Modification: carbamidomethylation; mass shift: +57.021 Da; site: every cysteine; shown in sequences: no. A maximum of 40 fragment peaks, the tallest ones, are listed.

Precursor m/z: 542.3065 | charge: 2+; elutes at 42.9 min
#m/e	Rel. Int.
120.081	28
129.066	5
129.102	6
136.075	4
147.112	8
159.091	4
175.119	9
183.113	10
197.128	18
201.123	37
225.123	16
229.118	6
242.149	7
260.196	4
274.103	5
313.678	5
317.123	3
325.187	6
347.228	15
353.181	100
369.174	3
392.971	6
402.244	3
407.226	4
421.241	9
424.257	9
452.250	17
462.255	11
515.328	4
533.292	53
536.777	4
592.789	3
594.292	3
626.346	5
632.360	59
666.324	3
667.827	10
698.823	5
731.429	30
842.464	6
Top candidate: (pyro)-QLQVVADSLK
Conf.: 99%
Modified residues: cyclisation to pyroglutamate on the N-terminus; Monoisotopic mass: 1082.5972 Da; Precursor error: +1.2 ppm; Cleavages seen: 8 of 9; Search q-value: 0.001; Measured neutral mass: 1082.598 Da; Stretches of unproven order: Q1-L2
Ions assigned:
129.102,y1-H2O
147.112,y1
183.113,SL-H2O internal
197.128,a2
201.123,SL internal
225.123,b2
242.149,LQ internal
260.196,y2
274.103,ADS internal
325.187,a3
347.228,y3
353.181,b3
421.241,y8-H2O++
424.257,a4
452.250,b4
462.255,y4
533.292,y5
632.360,y6
731.429,y7
842.464,y8-NH3

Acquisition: The analysed material came from Arabidopsis thaliana. Sample conditions: strain: Col-0; genotype: wild type; material: thylakoid grana fraction. The peptides result from digestion with trypsin. Tandem mass spectra were obtained on Q Exactive by means of HCD fragmentation.